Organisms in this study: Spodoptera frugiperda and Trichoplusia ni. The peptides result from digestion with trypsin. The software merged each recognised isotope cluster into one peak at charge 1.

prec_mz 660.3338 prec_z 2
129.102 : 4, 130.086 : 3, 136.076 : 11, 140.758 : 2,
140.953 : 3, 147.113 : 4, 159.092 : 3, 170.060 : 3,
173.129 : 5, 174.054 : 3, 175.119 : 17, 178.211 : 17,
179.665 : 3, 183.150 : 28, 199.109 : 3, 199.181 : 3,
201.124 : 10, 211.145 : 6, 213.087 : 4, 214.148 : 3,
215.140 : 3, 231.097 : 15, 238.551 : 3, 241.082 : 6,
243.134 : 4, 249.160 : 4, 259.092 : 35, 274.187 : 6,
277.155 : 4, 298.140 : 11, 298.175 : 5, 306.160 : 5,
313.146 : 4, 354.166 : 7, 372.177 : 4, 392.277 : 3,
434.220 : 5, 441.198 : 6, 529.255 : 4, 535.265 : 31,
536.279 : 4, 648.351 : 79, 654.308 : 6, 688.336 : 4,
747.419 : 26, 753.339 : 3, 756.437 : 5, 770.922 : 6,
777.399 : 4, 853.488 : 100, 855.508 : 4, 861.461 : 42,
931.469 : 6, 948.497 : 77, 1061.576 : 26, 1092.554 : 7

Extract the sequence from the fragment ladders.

The precursor m/z of 660.3338 at charge 2+ translates to a neutral mass of 1318.653 Da.

Take water plus a proton (19.018) as the start and read the y series from the C-terminus:
y1 175.119: +156.101 = R
y2 306.160: +131.041 = M
y3 434.220: +128.060 = Q
y4 535.265: +101.045 = T
y5 648.351: +113.086 = L/I
y6 747.419: +99.068 = V
y7 861.461: +114.042 = N
y8 948.497: +87.036 = S
y9 1061.576: +113.079 = L/I
From the last y ion up to MH+: 258.08 = a mass that would fit E + E

b ladder from the N-terminus, baseline proton = 1.007:
b2 259.092: +258.085 = a mass that would fit E + E
b3 372.177: +113.085 = L/I

So far the sequence reads <258.085>LSNVLTQMR, with masses in place of the unread parts. L is written for L/I.

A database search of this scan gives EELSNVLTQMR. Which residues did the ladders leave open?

Gap 258.085 -> EE (258.085)
Calculated mass 1318.655 Da; observed 1318.653 Da.

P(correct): 99%
Marked peaks: int LS-CO = 173.129, y1 = 175.119, int LS = 201.124, int LT = 215.140, a2 = 231.097, b2-H2O = 241.082, int EL = 243.134, b2 = 259.092, y2 = 306.160, b3-H2O = 354.166, b3 = 372.177, y3 = 434.220, b4-H2O = 441.198, y4 = 535.265, y5 = 648.351, b6-H2O = 654.308, y6 = 747.419, y7 = 861.461, y8-NH3 = 931.469, y8 = 948.497, y9 = 1061.576